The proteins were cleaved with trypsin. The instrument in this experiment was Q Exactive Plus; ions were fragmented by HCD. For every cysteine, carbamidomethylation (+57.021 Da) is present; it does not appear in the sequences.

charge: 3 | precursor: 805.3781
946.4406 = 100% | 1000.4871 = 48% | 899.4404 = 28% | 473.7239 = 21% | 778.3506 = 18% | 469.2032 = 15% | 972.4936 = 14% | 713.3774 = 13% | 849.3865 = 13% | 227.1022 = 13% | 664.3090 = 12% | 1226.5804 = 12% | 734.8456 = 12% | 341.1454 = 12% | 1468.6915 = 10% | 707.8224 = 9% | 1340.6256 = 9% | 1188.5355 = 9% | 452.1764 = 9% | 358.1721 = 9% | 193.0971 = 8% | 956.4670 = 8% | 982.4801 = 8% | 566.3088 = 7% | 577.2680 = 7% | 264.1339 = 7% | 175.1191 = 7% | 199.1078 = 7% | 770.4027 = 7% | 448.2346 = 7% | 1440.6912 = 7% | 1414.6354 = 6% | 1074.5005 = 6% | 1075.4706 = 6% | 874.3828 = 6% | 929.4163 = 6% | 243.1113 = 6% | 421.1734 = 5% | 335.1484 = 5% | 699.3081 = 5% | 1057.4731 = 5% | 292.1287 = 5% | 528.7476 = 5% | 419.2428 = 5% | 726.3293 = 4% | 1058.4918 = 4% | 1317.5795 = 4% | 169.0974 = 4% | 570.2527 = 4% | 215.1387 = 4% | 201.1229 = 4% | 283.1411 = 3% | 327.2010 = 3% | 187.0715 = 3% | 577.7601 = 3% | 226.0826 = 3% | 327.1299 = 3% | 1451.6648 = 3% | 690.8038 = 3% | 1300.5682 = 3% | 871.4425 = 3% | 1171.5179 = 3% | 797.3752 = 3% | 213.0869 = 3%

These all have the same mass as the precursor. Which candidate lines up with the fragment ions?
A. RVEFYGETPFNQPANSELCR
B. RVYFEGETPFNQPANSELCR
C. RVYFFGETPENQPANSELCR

Answer: C

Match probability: 99%
Peak identities: 169.10 = int PA, 175.12 = y1, 187.07 = int GE, 199.11 = int TP, 227.10 = int PE, 283.14 = int PAN, 335.15 = y2, 341.15 = int PEN, 419.24 = b3, 448.23 = y3, 469.20 = int PENQ, 473.72 = y8++, 528.75 = y9-H2O++, 566.31 = b4, 664.31 = y5, 699.31 = y12-NH3++, 707.82 = y12++, 713.38 = b5, 726.33 = b12-NH3++, 734.85 = b12++, 770.40 = b6, 778.35 = y6, 849.39 = y7, 871.44 = a7, 899.44 = b7, 929.42 = y8-NH3, 946.44 = y8, 972.49 = a8, 982.48 = b8-H2O, 1000.49 = b8, 1057.47 = y9-NH3, 1074.50 = y9, 1171.52 = y10-NH3, 1188.54 = y10, 1226.58 = b10, 1300.57 = y11-NH3, 1317.58 = y11, 1340.63 = b11, 1414.64 = y12, 1440.69 = a12, 1451.66 = b12-NH3, 1468.69 = b12